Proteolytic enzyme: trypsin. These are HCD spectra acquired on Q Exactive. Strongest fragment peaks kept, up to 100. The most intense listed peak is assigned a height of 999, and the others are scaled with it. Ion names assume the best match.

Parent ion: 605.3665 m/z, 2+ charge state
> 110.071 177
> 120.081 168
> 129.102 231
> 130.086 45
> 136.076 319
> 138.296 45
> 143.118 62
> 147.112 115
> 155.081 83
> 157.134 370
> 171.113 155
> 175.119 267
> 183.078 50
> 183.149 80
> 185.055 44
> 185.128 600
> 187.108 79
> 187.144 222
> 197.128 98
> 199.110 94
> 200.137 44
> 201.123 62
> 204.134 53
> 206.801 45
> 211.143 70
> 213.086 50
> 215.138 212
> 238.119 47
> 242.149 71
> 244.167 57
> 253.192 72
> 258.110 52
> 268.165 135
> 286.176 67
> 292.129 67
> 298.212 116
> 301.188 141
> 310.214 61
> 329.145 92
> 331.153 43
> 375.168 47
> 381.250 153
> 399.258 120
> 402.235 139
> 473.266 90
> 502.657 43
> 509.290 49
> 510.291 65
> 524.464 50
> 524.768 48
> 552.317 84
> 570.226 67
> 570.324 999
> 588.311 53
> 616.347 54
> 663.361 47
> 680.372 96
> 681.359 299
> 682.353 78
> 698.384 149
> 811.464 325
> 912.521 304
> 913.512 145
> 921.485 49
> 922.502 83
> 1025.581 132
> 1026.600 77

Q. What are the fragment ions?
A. 129.10: y1-H2O+, 130.09: y1-NH3+, 147.11: y1+, 155.08: int(GP), 157.13: a2+, 185.13: b2+, 187.14: int(LT-CO), 197.13: int(LT-H2O), 215.14: int(LT), 242.15: int(LQ), 244.17: y2+, 268.17: int(ALT-H2O), 286.18: int(ALT), 298.21: b3+, 301.19: y3+, 381.25: b4-H2O+, 399.26: b4+, 402.24: y4+, 473.27: y5+, 552.32: y6-H2O+, 570.32: y6+, 680.37: y7-H2O+, 681.36: y7-NH3+, 698.38: y7+, 811.46: y8+, 912.52: y9+, 1025.58: y10+

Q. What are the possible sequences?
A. LALTLQPATGPK
Estimated confidence: near certain, 99%

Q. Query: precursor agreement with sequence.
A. Against the calculated m/z of 605.3637, the error is +4.6 ppm.

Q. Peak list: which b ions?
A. b2, b3 and b4.

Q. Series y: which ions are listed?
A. y1, y2, y3, y4, y5, y6, y7, y8, y9 and y10.